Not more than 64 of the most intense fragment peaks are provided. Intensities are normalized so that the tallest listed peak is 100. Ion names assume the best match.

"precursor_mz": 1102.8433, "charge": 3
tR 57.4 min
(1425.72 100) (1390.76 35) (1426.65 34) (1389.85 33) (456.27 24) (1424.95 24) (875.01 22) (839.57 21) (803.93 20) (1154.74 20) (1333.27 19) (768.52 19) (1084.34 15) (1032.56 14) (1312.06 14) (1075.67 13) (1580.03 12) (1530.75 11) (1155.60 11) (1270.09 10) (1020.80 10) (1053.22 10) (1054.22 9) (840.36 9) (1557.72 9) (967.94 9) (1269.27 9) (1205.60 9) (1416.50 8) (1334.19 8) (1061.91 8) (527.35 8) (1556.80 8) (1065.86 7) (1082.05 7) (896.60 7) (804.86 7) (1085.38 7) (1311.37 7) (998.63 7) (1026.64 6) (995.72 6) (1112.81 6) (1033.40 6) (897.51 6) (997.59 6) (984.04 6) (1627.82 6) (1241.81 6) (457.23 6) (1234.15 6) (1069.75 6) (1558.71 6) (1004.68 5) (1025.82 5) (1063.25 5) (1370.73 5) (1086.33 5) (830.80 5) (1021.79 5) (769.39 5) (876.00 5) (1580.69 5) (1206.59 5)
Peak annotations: y4 456.27; y5 +A 527.35; y7 +QI 768.52; y8 +A 839.57; y9 +G 896.60; y10 +T 997.59; y11 +D 1112.81; y12 +E 1241.81; y13 +E 1370.73; y15 +GE 1556.80; y16 +A 1627.82; y27²⁺ 1425.72; b24²⁺ 1270.09; y15 isotope 1557.72
Best hit: (ac)-MADPAEHREEEEAAAAGEEEDTGAQIAPIVK
Estimated probability: 0.99
Modified residues: acetylation on the N-terminus
Explained intensity: 31%
Bond coverage: 12 of 30
Observed mass: 3305.508 Da
Stretches of unproven order: M1-P4, A5-A15, G17-E18, Q25-I26, P28-K31

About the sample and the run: Protein digestion was performed with trypsin. Fragmentation technique: CID. Expect fragment mass errors of up to 0.5 m/z.